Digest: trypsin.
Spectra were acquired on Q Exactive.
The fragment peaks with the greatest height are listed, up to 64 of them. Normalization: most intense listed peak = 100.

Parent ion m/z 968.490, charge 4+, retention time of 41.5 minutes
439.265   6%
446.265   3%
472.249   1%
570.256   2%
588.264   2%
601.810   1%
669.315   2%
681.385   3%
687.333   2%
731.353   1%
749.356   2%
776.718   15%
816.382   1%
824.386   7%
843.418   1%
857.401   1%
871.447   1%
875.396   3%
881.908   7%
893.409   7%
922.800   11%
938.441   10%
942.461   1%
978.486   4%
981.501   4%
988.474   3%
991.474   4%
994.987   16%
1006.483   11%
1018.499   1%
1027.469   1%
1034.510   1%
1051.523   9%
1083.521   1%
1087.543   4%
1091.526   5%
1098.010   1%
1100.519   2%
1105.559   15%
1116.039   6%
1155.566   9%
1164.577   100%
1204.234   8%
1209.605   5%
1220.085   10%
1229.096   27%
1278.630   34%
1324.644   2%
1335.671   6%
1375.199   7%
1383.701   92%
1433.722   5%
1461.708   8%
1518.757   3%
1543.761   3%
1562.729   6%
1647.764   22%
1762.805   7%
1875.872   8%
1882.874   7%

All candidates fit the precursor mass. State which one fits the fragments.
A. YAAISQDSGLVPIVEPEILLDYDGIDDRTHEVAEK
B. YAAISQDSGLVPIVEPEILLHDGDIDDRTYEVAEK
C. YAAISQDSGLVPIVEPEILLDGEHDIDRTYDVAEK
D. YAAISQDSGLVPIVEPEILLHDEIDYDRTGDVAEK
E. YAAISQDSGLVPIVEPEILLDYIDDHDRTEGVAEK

Choose C, YAAISQDSGLVPIVEPEILLDGEHDIDRTYDVAEK. Ion matches (b and y): 21 for A, 19 for B, 26 for C, 19 for D and 21 for E.

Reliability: 99%
Interpreted peaks: y20++ (1164.577), y24++ (1383.701), y22++ (1278.630), y21++ (1229.096), y14 (1647.764), y17++ (994.987), b11 (1105.559), y20+++ (776.718), y24+++ (922.800), b10 (1006.483), y16++ (938.441), y21-H2O++ (1220.085), y20-H2O++ (1155.566), y18++ (1051.523), y16 (1875.872), y12 (1461.708), y15 (1762.805), y15++ (881.908), b9 (893.409), y14++ (824.386), y24-NH3++ (1375.199), y19++ (1116.039), y10 (1209.605), b11-H2O (1087.543), y8 (981.501), a10 (978.486), internal-PEILLD (681.385), y4 (446.265), b10-H2O (988.474), b9-H2O (875.396), y11 (1324.644), y15+++ (588.264), b7 (749.356), y12++ (731.353)